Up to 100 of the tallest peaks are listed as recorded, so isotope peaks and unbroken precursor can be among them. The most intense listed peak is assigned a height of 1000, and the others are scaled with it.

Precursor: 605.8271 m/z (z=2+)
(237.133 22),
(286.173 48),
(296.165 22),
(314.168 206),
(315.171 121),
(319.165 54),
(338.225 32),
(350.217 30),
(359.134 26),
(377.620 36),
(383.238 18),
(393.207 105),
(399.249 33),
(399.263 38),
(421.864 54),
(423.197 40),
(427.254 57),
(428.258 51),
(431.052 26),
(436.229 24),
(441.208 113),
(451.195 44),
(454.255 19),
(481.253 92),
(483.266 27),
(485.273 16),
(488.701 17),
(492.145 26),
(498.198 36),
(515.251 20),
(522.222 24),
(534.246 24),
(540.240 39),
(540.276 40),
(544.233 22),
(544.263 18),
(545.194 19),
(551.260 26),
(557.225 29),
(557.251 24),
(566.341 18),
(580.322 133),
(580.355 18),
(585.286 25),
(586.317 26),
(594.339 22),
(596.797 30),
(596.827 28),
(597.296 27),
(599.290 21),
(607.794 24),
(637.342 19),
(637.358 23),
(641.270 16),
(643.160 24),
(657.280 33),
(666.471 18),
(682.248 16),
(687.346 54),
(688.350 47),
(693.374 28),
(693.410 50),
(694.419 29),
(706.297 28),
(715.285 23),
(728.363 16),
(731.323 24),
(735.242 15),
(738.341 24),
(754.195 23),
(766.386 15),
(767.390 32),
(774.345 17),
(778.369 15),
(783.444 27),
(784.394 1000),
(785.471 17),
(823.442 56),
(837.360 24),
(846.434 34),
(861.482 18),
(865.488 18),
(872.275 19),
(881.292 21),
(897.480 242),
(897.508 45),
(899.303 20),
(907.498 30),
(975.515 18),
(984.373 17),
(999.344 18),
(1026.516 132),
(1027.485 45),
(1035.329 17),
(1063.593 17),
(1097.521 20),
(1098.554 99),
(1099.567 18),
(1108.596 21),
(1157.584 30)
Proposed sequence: IAELPFVHVGE
Confidence: very strong
Theoretical neutral mass: 1209.6394 Da
Mass error: +0.2 ppm
Protein: Stalk cross-band protein StpA (stpA, A0A0H3CCF8)
Residues: 328-338
Measured neutral mass: 1209.640 Da
Specificity: one end was not made by the enzyme
Residues the ladder does not order: I1-A2, V9-G10
Marked peaks: 237.133 -> internal VH, 286.173 -> a3, 296.165 -> b3-18, 314.168 -> b3, 423.197 -> y4-18, 427.254 -> b4, 441.208 -> y4, 454.255 -> b8^2, 481.253 -> internal PFVH, 483.266 -> internal FVHV, 540.276 -> y5, 580.322 -> internal PFVHV, 596.827 -> precursor-18^2, 637.342 -> internal PFVHVG, 687.346 -> y6, 688.350 -> y6 13C, 766.386 -> y7-18, 784.394 -> y7, 897.480 -> y8, 907.498 -> b8, 1026.516 -> y9, 1063.593 -> b10

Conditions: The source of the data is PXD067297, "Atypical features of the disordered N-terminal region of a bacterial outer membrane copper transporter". Sample source (organism): Caulobacter vibrioides NA1000. Proteins were subjected to digestion with trypsin. The spectra were recorded on timsTOF Pro.